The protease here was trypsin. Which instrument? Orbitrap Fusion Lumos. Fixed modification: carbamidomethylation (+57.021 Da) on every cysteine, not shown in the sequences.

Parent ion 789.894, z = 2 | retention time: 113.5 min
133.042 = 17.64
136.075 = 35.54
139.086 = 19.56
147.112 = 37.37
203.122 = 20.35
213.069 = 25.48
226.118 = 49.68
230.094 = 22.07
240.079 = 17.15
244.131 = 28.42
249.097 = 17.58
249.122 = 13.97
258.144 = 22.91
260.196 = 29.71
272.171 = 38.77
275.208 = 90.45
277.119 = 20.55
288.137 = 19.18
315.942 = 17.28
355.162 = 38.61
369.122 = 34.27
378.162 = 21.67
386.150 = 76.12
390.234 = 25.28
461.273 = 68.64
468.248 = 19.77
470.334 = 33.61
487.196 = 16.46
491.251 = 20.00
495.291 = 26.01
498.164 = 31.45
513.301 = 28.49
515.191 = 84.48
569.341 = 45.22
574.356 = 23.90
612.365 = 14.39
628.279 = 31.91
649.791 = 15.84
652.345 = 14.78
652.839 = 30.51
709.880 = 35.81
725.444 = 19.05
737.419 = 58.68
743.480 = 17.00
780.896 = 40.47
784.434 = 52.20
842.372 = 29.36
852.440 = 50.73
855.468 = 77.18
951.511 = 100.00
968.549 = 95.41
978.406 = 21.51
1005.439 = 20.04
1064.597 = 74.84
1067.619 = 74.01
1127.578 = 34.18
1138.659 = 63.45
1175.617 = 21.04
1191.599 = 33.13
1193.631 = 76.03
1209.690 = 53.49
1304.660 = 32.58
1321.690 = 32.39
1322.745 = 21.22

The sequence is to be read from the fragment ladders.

The precursor's neutral mass is 1577.773 Da, given m/z 789.894 and charge 2+.

The y ions, taken from the C-terminus, build up from water plus a proton (19.018):
y1 147.112: +128.094 = K
y2 275.208: +128.096 = K
y3 390.234: +115.026 = D
y4 461.273: +71.039 = A
y5 574.356: +113.083 = L/I
y6 737.419: +163.063 = Y
y7 852.440: +115.021 = D
y8 951.511: +99.071 = V
y9 1064.597: +113.086 = L/I
y10 1193.631: +129.034 = E
y11 1321.690: +128.059 = Q
From the end of the y ladder to the whole peptide (MH+): 257.09 = a gap that fits C(+57.02) + P, or E + Q (order open)

b-ion series, N-terminus onward, starting at 1.007 (a proton):
b? 386.150: +385.143 = residues not identified by this step
b? 515.191: +129.041 = E
b? 628.279: +113.088 = L/I
b? 842.372: +214.093 = a gap that fits D + V (order open)
b? 1005.439: +163.067 = Y

Sequence with mass gaps: <257.09>QELVDYLADKK. Read L as L or I.

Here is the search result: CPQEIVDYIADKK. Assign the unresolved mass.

C[Carbamidomethyl]P accounts for the 257.09 gap (calc. 257.083).
Calculated mass 1577.776 Da; observed 1577.773 Da.

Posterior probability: 0.99
Fragment annotation: 147.11 (y1), 275.21 (y2), 390.23 (y3), 461.27 (y4), 574.36 (y5), 737.42 (y6), 852.44 (y7), 951.51 (y8), 1064.60 (y9), 1193.63 (y10), 1321.69 (y11), 709.88 (y12 2+), 386.15 (b3), 515.19 (b4), 628.28 (b5), 842.37 (b7), 1005.44 (b8), 1304.66 (y11-NH3), 652.35 (y11-H2O 2+), 652.84 (y11-NH3 2+), 240.08 (b2-H2O), 369.12 (b3-NH3), 498.16 (b4-NH3), 133.04 (a1), 230.09 (a2), 487.20 (a4), 780.90 (precursor-H2O 2+), 226.12 (internal PQ), 244.13 (internal DK), 355.16 (internal PQE), 468.25 (internal PQEI), 491.25 (internal IVDY), 136.08 (Y immonium)